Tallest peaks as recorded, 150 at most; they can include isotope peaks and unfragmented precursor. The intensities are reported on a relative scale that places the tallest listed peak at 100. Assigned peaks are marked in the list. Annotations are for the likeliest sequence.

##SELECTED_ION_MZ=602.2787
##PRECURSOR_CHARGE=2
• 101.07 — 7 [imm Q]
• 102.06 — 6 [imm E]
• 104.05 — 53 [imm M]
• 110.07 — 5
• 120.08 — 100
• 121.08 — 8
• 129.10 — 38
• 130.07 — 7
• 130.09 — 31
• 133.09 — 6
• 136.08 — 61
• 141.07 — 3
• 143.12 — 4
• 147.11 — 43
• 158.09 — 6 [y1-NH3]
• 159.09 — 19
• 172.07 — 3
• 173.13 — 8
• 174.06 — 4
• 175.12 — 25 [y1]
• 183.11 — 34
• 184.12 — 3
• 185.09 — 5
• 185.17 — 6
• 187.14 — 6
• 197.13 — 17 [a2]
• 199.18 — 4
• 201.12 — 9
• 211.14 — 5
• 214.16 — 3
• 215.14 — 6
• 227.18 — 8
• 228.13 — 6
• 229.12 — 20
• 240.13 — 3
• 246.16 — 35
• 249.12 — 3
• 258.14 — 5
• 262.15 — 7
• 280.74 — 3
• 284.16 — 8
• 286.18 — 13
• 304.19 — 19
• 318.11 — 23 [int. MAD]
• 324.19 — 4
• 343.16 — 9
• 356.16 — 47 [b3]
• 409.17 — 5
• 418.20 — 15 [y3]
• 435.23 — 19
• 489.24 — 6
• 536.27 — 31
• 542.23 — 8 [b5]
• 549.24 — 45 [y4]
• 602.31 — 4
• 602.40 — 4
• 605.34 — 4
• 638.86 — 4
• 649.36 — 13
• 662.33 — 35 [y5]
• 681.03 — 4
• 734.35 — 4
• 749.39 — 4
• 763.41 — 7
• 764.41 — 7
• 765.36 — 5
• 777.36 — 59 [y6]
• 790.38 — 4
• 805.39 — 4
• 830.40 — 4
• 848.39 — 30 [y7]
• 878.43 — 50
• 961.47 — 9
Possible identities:
1. [Gln->pyro-Glu]-QLMADIMNER (prob. 99%)
Formula: C49H82N14O17S2
Theoretical neutral mass: 1202.5424 Da
Protein match: Uncharacterized protein (Tb05.45E22.740, Q57Z10)
Neutral mass: 1202.543 Da

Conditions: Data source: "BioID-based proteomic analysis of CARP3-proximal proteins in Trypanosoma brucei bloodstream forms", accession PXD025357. Sample from Trypanosoma brucei. Sample conditions: material: cells; time: bloodstream form. enzyme=trypsin. MS used: Q Exactive. Multiply charged fragments may be listed at their singly charged m/z, since the data were charge-deconvoluted.